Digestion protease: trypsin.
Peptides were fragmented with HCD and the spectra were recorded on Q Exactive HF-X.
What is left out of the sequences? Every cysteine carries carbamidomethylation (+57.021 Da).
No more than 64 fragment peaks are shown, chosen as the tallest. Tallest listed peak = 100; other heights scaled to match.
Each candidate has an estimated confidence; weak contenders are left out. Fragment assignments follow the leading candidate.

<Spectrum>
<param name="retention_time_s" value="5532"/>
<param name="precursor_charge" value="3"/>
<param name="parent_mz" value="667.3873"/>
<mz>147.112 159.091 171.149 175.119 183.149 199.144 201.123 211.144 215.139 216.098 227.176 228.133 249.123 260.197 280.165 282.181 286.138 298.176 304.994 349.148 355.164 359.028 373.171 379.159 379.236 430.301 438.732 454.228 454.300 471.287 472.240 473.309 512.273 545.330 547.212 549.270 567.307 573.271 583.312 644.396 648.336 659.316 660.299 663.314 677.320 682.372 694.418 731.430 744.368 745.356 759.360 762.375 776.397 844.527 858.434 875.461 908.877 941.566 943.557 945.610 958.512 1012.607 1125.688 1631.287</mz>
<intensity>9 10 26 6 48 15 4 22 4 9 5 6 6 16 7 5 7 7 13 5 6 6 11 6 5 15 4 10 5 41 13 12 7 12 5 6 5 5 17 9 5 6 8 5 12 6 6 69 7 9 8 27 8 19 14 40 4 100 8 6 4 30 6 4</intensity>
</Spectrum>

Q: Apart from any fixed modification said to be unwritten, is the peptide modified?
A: No.

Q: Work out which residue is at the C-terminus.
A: Lysine [K].

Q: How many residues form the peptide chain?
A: The peptide is 19 residues long.

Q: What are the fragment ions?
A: y1 147.112, a2 171.149, int(PI-CO) 183.149, b2 199.144, int(IS) 201.123, int(PI) 211.144, int(SQ) 216.098, int(LL) 227.176, int(NL) 228.133, y2 260.197, int(PIS-H2O) 280.165, int(LAP) 282.181, int(VDA) 286.138, int(PIS) 298.176, int(FSN) 349.148, int(SVDA) 373.171, y4 430.301, y9^2 471.287, int(PISVD) 512.273, y5 545.330, int(PISVDA) 583.312, y6 644.396, b6 648.336, y7 731.430, b7-H2O 744.368, b7-NH3 745.356, b7 762.375, b8-NH3 858.434, b8 875.461, y9 941.566, y10 1012.607, y11 1125.688

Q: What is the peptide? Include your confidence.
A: VVSQFSNLLAPISVDAVLK
Probability: 99%
Alternatives: none close

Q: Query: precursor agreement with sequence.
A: We calculate m/z 667.3857, so the error is +2.3 ppm.

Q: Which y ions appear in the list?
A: y1, y2, y4, y5, y6, y7, y9, y10 and y11.